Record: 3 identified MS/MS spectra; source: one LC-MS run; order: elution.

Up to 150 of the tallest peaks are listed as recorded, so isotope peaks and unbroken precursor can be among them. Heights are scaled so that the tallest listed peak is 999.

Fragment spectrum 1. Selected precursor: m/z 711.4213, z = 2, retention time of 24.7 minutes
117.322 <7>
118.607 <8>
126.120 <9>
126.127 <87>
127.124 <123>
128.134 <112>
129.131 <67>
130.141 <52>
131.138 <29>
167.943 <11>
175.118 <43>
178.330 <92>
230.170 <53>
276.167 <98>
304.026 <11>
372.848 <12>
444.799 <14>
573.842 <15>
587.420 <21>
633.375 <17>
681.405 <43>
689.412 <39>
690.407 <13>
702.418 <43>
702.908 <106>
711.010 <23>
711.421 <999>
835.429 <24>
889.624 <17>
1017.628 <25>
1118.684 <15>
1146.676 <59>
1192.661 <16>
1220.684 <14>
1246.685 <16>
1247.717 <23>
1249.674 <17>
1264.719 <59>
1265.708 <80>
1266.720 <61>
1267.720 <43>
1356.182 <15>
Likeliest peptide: (+229.16)-K(+229.16)TLSEETR
ID confidence: 98%
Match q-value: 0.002
Identified fragments:
reporter	126.12
reporter	126.13
reporter	127.12
reporter	128.13
reporter	129.13
reporter	130.14
reporter	131.14
y1	175.12
intact tag	230.17
y2	276.17
b4^2	444.80
b6^2	573.84
b1	587.42
precursor-H2O^2	702.42
precursor-NH3^2	702.91
precursor^2	711.42
b5	1017.63
a6	1118.68
b6	1146.68
b7	1247.72

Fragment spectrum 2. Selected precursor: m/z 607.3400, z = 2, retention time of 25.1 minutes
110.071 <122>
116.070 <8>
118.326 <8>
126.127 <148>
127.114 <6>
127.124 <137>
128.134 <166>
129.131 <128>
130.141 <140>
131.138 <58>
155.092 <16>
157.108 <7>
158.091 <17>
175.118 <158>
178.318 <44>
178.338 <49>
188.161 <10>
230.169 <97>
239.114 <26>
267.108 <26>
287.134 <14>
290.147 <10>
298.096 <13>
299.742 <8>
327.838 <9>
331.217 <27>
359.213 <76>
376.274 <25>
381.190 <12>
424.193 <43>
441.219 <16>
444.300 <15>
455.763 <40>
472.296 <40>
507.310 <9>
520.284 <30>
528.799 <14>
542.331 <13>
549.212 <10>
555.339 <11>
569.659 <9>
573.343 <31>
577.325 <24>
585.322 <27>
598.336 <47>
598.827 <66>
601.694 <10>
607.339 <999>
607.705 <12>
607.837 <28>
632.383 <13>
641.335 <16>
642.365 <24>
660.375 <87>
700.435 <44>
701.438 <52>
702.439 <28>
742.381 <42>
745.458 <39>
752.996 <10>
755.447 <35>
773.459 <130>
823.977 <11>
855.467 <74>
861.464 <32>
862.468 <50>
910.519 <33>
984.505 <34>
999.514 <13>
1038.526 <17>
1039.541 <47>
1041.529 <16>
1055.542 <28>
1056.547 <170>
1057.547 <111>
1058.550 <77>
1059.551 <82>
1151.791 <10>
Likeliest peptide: (+229.16)-EITSLHER
ID confidence: 99%
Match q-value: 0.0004
Identified fragments:
imm(H)	110.07
reporter	126.13
reporter	127.12
reporter	128.13
reporter	129.13
reporter	130.14
reporter	131.14
y1-H2O	157.11
y1-NH3	158.09
y1	175.12
intact tag	230.17
HE-CO internal	239.11
HE internal	267.11
y2-NH3	287.13
a1	331.22
b1	359.21
y3-NH3	424.19
y3	441.22
a2	444.30
b6^2	455.76
b2	472.30
b7^2	520.28
b3-H2O	555.34
b3	573.34
precursor-H2O^2	598.34
precursor-NH3^2	598.83
precursor^2	607.34
precursor^2 13C	607.84
a4	632.38
y5	641.34
b4-H2O	642.37
b4	660.38
y6	742.38
b5-H2O	755.45
b5	773.46
y7	855.47
b6	910.52

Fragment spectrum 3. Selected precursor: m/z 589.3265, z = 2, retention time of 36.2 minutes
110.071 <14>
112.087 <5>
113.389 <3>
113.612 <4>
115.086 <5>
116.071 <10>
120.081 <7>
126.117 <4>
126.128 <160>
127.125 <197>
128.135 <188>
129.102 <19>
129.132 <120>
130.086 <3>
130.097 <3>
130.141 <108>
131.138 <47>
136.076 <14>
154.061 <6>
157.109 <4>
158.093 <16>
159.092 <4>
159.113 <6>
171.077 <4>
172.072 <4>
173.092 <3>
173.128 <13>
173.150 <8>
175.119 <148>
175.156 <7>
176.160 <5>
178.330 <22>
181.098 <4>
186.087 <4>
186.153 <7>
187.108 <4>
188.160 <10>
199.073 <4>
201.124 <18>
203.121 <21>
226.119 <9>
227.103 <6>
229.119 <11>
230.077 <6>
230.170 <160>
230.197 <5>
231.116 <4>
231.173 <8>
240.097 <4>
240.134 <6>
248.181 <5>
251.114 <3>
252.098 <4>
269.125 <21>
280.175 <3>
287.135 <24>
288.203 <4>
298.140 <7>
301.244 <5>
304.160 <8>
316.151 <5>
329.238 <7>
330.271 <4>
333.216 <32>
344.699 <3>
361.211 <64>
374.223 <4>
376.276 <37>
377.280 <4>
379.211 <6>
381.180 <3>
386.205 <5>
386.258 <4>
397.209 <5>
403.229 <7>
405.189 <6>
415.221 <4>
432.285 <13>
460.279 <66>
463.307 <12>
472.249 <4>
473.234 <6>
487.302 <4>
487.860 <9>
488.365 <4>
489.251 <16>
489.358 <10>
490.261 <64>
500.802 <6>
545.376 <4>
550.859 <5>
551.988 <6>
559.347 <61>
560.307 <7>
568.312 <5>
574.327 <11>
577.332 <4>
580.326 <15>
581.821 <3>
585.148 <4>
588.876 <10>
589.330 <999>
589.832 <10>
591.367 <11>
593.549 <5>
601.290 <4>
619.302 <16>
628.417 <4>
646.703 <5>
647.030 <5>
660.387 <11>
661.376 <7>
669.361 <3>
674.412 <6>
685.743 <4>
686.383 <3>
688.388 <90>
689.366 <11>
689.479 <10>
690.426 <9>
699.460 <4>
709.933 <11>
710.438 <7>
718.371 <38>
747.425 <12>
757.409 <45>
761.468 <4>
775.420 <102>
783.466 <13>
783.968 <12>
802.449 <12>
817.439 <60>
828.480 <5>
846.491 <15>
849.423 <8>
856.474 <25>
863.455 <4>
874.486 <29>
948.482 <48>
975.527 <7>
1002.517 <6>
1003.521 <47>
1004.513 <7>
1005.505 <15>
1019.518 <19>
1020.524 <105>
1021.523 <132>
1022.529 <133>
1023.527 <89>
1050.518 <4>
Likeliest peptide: (+229.16)-MVVESVER
ID confidence: 99%
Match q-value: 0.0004
Identified fragments:
imm(R-NH3)	112.09
reporter	126.12
reporter	126.13
reporter	127.13
reporter	128.14
reporter	129.13
reporter	130.14
reporter	131.14
y1-H2O	157.11
y1-NH3	158.09
SV-CO internal	159.11
y1	175.12
SV internal	187.11
VE-CO internal	201.12
VE internal	229.12
intact tag	230.17
intact tag 13C	231.17
y2-NH3	287.14
VES-H2O internal	298.14
y2	304.16
VES internal	316.15
a1	333.22
b1	361.21
y3-NH3	386.21
y3	403.23
VVES internal	415.22
a2	432.29
b2	460.28
y4-H2O	472.25
y4-NH3	473.23
y4	490.26
b3	559.35
precursor-H2O^2	580.33
y5-H2O	601.29
y5	619.30
b4	688.39
y6	718.37
a5	747.43
b5-H2O	757.41
b5	775.42
y7	817.44
a6	846.49
b6-H2O	856.47
b6	874.49
b7	1003.52
Likely also present: (+229.16)-GSDSLIK(+229.16) (2+), giving b2 374.22, y1 376.28, b3 489.25, y2 489.36, b5 689.37, y4 689.48, b6 802.45

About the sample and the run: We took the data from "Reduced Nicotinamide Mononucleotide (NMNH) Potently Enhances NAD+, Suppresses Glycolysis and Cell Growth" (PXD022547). The sample comes from Homo sapiens. Sample conditions: material: cultured cells. Peptides were generated by digestion with trypsin. Fragmentation: HCD; instrument: Orbitrap Fusion Lumos.